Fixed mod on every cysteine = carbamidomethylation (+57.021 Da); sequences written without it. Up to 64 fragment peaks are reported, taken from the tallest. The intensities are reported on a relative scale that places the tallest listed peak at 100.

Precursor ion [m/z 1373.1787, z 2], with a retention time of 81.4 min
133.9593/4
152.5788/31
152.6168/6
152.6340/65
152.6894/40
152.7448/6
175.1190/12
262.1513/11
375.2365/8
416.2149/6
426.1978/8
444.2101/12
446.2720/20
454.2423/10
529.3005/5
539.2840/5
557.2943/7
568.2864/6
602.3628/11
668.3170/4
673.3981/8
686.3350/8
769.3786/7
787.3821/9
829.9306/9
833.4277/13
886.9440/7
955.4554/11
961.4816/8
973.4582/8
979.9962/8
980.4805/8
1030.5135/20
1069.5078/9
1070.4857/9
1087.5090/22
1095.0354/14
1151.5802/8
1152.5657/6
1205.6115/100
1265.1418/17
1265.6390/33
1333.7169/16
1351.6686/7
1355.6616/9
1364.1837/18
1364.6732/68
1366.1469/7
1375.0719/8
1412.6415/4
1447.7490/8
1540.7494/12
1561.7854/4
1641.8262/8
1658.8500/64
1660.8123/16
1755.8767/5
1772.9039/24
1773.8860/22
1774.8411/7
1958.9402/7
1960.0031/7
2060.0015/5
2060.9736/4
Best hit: SEGGLIETWNPNNKPFQCAGVALSR
Conf.: 99%
PTMs: only the fixed ones; Precursor mass error: +3.2 ppm; Matched intensity: 73%; Backbone bonds with an ion: 19 of 24; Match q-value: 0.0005; Observed mass: 2744.343 Da
Peak identities:
  175.12 y1
  262.15 y2
  375.24 y3
  416.21 a5
  426.20 b5-H2O
  444.21 b5
  446.27 y4
  454.24 int PNNK
  529.30 a6
  539.28 b6-H2O
  557.29 b6
  602.36 y6
  668.32 b7-H2O
  673.40 y7
  686.34 b7
  769.38 b8-H2O
  787.38 b8
  829.93 y15++
  833.43 y8
  886.94 y16++
  955.46 b9-H2O
  961.48 y9
  973.46 b9
  980.00 y17++
  1030.51 y18++
  1069.51 b10-H2O
  1070.49 b10-NH3
  1087.51 b10
  1095.04 y19++
  1151.58 y20++
  1205.61 y11
  1265.14 y23++
  1265.64 y23++ 13C
  1333.72 y12
  1364.18 p-H2O++
  1364.67 p-NH3++
  1412.64 b13
  1447.75 y13
  1540.75 b14
  1561.79 y14
  1641.83 y15-NH3
  1658.85 y15
  1755.88 y16-NH3
  1772.90 y16
  1958.94 y17
  2060.00 y18

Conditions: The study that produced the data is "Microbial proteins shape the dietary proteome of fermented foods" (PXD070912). Recorded for this sample: material: tempeh; extract: SDS lysate, S-Trap tryptic peptides. The peptides come from proteins digested with trypsin. These are HCD spectra acquired on Orbitrap Exploris 480.